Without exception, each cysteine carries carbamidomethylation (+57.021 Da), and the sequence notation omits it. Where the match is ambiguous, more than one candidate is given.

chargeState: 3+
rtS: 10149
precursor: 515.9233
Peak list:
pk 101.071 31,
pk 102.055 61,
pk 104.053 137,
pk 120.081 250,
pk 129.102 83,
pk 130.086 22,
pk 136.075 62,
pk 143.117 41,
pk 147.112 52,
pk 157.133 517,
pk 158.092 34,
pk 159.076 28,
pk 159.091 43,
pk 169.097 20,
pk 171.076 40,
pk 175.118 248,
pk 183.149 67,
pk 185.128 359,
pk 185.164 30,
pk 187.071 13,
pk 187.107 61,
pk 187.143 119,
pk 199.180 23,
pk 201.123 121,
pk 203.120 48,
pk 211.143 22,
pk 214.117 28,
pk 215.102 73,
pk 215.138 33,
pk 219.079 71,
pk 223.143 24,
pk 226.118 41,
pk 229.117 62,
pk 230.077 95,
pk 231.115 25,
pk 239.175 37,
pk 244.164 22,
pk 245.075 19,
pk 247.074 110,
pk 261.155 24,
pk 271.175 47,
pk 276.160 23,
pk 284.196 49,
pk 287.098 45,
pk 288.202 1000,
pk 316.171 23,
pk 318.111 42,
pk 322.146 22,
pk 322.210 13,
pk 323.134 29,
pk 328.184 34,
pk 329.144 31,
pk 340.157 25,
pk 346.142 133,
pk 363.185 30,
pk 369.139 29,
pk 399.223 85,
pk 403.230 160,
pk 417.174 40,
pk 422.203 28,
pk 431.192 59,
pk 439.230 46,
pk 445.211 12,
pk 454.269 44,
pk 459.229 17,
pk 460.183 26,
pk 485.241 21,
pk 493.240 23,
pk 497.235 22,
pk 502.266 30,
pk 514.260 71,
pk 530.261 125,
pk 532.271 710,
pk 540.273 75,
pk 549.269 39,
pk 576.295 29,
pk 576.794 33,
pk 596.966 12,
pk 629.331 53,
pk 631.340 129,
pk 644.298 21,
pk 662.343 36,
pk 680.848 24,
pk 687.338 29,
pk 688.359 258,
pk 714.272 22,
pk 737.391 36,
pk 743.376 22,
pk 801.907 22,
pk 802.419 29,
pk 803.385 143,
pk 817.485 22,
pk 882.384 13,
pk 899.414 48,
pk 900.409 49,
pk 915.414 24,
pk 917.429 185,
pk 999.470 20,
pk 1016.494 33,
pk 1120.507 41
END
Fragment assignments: 102.055 Imm-E, 104.053 Imm-M, 157.133 a_2, 158.092 y_1-17, 175.118 y_1, 185.128 b_2, 187.107 internal-VD-28, 201.123 internal-VE-28, 203.120 internal-MV-28, 214.117 internal-VN, 215.102 internal-VD, 219.079 internal-DM-28, 229.117 internal-VE, 230.077 internal-ND, 231.115 internal-MV, 245.075 internal-ED, 247.074 internal-DM, 271.175 y_2-17, 284.196 b_3, 287.098 internal-NDG, 288.202 y_2, 316.171 y_5^2, 328.184 internal-LVD, 329.144 internal-VND, 346.142 internal-VDM, 399.223 b_4, 403.230 y_3, 445.211 internal-VDMV, 459.229 internal-LVDM, 460.183 internal-DMVN, 502.266 a_5, 514.260 y_4-18, 530.261 b_5, 532.271 y_4, 629.331 b_6, 631.340 y_5, 688.359 y_6, 743.376 b_7, 803.385 y_7, 899.414 y_8-18, 900.409 y_8-17, 915.414 b_9, 917.429 y_8, 999.470 y_9-17, 1016.494 y_9
Ranked matches:
1. ALVDMVNDGVEDLR, probability 99%
Molecular formula: C64H108N18O24S; Theoretical neutral mass: 1544.7505 Da; Explained intensity: 73%; Measured neutral mass: 1544.748 Da; Order not fixed by the main ion series: A1-L2

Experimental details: organism=Homo sapiens. Sample conditions: material: colorectal tissue, microdissected cells (FFPE); clinical group: cancer. Acquired with HCD fragmentation.